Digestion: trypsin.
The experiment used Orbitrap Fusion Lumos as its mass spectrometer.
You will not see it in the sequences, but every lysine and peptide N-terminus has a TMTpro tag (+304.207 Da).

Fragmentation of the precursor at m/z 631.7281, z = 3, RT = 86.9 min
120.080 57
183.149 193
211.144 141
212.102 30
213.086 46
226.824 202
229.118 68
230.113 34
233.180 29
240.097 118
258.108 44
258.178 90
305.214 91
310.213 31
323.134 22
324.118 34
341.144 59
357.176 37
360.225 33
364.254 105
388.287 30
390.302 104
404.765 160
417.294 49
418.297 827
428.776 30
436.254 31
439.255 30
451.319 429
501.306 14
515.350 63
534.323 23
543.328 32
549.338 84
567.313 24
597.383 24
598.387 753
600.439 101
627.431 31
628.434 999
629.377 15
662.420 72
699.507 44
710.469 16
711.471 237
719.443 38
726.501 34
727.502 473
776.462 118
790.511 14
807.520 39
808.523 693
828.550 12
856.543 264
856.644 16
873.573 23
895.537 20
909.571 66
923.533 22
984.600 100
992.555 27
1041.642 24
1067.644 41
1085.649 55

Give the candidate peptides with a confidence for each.
LPIVEQTPLFK
Conf.: 0.99

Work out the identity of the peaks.
451.32 is y1, 598.39 is y2, 711.47 is y3, 808.52 is y4, 404.77 is y4++, 909.57 is y5, 418.30 is b1, 515.35 is b2, 628.43 is b3, 727.50 is b4, 856.54 is b5, 984.60 is b6, 1085.65 is b7, 790.51 is y4-H2O, 1067.64 is b7-H2O, 390.30 is a1, 600.44 is a3, 699.51 is a4, 828.55 is a5, 183.15 is int(PI-CO), 211.14 is int(PI), 212.10 is int(QT-H2O), 229.12 is int(VE), 230.11 is int(QT), 240.10 is int(EQ-H2O), 258.11 is int(EQ), 310.21 is int(PIV), 357.18 is int(VEQ), 439.26 is int(PIVE), 567.31 is int(PIVEQ), 120.08 is immonium F, 305.21 is cleaved tag

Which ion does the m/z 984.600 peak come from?
The identity of the m/z 984.600 peak is b6: the first 6 residues (LPIVEQ), charge 1+.